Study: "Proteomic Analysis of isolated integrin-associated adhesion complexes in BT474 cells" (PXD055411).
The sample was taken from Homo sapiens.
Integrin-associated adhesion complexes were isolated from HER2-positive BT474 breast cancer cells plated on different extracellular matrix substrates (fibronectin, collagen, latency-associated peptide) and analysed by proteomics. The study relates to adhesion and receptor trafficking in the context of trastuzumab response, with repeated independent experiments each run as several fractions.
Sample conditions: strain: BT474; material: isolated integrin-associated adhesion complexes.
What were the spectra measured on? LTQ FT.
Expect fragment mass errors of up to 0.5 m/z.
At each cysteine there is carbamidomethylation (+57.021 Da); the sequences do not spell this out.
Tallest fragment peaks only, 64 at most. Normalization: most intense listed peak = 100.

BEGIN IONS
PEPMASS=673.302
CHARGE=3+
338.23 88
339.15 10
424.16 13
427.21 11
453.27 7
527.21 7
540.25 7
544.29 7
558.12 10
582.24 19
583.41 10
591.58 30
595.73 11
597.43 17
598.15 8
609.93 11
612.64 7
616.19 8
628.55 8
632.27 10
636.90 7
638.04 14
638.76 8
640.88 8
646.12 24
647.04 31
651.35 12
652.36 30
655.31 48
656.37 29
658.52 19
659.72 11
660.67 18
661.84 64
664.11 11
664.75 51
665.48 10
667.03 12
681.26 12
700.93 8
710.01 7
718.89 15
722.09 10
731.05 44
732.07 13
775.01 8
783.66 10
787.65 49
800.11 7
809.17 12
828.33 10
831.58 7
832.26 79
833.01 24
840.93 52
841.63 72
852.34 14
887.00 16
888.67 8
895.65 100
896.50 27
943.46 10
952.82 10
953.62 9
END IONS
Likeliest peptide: LDSELK(ox)NMQDM(ox)VEDYR
Probability correct: 90%
Not ruled out: LDSELK(ox)NM(ox)QDMVEDYR [5%]
Positional isomers that this scan does not fully resolve.
PTMs: oxidation on K6 and oxidation on M11
Elemental formula: C82H132N22O33S2
Calculated monoisotopic mass: 2016.8769 Da
Bond coverage: 11 of 15
Observed mass: 2016.884 Da
Residues the ladder does not order: K6-Q9, Y15-R16
Peak identities, assuming the first: 338.23 (y2), 427.21 (b4-H2O), 453.27 (y3), 527.21 (y8-H2O 2+), 540.25 (b5-H2O), 558.12 (b5), 582.24 (y4), 595.73 (b10 2+), 681.26 (y5), 710.01 (b12-H2O 2+), 718.89 (b12 2+), 731.05 (y11 2+), 783.66 (b13 2+), 787.65 (y12 2+), 828.33 (y6), 840.93 (b14 2+), 852.34 (y13 2+), 895.65 (y14 2+), 943.46 (y7), 952.82 (y15 2+)